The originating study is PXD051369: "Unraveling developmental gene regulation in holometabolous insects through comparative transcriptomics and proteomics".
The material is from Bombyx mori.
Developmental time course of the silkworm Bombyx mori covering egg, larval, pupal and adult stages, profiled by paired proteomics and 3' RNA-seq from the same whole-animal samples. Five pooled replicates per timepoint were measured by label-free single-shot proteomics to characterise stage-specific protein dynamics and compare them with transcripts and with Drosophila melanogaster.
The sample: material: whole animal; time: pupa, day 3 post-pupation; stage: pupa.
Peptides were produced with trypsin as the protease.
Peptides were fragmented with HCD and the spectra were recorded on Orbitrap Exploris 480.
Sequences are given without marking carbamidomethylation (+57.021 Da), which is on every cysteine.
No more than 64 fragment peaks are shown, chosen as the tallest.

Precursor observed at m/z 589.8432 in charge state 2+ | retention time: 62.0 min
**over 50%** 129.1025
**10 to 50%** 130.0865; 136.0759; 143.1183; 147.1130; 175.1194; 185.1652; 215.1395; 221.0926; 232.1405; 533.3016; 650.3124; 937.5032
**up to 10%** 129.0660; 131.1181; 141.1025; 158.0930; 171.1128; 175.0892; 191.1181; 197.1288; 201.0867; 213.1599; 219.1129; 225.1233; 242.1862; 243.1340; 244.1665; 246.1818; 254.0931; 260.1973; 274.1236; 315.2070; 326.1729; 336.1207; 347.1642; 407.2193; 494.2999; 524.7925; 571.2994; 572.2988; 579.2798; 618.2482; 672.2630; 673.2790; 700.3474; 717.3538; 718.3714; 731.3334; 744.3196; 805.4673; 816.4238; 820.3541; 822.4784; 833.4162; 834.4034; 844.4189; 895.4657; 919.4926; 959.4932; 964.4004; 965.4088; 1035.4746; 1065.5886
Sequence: LKDTNISFLK (0.99)
Theoretical neutral mass: 1177.6707 Da | Error: +1.0 ppm | Measured neutral mass: 1177.672 Da | Order not shown by the fragments: T4-N5, S7-F8
Peak labels: 147.1130: y1 | 260.1973: y2 | 494.2999: y4 | 822.4784: y7 | 937.5032: y8 | 1065.5886: y9 | 533.3016: y9++ | 242.1862: b2 | 572.2988: b5 | 919.4926: b8 | 129.1025: y1-H2O | 130.0865: y1-NH3 | 524.7925: y9-NH3++